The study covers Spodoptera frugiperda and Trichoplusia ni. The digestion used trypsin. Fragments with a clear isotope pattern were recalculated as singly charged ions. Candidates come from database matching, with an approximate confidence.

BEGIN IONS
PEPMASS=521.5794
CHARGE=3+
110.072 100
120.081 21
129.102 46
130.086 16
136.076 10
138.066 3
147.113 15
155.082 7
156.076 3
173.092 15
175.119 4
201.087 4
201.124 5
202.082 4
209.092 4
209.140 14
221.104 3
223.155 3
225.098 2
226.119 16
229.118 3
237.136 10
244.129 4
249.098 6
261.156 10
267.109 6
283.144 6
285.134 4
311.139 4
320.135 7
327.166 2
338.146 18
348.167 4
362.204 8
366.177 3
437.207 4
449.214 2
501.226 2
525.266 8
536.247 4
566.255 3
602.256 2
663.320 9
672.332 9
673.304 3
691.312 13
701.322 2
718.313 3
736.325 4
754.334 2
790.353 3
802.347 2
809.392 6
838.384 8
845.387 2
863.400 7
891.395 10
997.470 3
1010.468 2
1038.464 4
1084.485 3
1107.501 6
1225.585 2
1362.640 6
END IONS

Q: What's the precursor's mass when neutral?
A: The calculation (m/z − 1.00728) × 3 returns 1561.716 Da.

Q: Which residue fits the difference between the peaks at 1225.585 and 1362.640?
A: For a gap of 137.055, the match is histidine (H), with residue mass 137.059.

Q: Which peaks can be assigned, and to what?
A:
  147.113 y1 +K
  261.156 y2 +N
  362.204 y3 +T
  525.266 y4 +Y
  672.332 y5 +F
  809.392 y6 +H
  997.470 y8 +TS
  1225.585 y10 +VE
  1362.640 y11 +H
  201.087 b2 +AE
  338.146 b3 +H
  566.255 b5 +VE
  754.334 b7 +TS
  891.395 b8 +H
  1038.464 b9 +F
  129.102 y1-H2O
  130.086 y1-NH3
  244.129 y2-NH3
  320.135 b3-H2O
  736.325 b7-H2O
  173.092 a2
  863.400 a8
  1010.468 a9
  201.124 internal VE-CO
  209.140 internal HV-CO
  225.098 internal SH
  229.118 internal VE
  237.136 internal HV
  249.098 internal EH-H2O
  267.109 internal EH
  283.144 internal FY-CO
  285.134 internal HF
  311.139 internal FY
  348.167 internal EHV-H2O
  366.177 internal EHV
  110.072 Imm-H
  120.081 Imm-F
  136.076 Imm-Y

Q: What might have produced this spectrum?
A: AEHVETSHFYTNK
ID confidence: near certain, 99%

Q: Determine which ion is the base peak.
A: m/z 110.072 represents Imm-H, namely the immonium ion of histidine.

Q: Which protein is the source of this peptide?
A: SFRICE_004303 (LOC118270571, A0A2H1V2S5, Spodoptera frugiperda), residues 164 to 176; number of other genes with the same peptide: 1.

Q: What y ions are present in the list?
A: y1, y2, y3, y4, y5, y6, y8, y10 and y11.

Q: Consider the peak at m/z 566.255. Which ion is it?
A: m/z 566.255 corresponds to b5, i.e. the first 5 residues (AEHVE), charge 1+.